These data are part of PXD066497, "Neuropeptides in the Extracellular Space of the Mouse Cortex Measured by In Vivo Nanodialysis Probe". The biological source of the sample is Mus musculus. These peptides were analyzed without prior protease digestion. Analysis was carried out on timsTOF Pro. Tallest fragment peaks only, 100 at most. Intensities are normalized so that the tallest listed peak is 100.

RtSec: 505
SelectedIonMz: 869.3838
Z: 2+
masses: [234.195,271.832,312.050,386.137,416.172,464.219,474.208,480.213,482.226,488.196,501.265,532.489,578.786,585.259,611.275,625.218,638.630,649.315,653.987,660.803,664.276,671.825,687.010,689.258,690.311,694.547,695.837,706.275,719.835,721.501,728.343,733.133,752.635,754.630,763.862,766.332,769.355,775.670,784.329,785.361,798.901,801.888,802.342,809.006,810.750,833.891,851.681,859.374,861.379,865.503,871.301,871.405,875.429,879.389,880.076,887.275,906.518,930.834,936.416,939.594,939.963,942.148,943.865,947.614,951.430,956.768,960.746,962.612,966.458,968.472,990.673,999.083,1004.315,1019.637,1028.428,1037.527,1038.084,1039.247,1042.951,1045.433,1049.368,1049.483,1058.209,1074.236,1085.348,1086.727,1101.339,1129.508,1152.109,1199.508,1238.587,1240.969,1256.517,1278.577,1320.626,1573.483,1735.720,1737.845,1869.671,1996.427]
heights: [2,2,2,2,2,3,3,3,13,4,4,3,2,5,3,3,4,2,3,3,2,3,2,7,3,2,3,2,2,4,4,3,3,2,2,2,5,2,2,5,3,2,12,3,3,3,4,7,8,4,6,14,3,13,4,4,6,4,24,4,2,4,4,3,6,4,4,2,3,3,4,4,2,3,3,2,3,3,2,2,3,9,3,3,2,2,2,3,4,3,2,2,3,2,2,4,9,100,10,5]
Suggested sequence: AEQSSGELGPGNEPAAHS (probable, 90%)
Calculated monoisotopic mass: 1736.7602 Da | Error: -4.1 ppm | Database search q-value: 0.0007
Assigned peaks:
  482.226 y5+
  611.275 y6+
  879.389 y9+
  936.416 y10+
  1049.483 y11+
  769.355 y16++
  416.172 b4+
  689.258 b7+
  802.342 b8+
  859.374 b9+
  1256.517 b13+
  464.219 y5-H2O+
  861.379 y9-H2O+
  784.329 b8-H2O+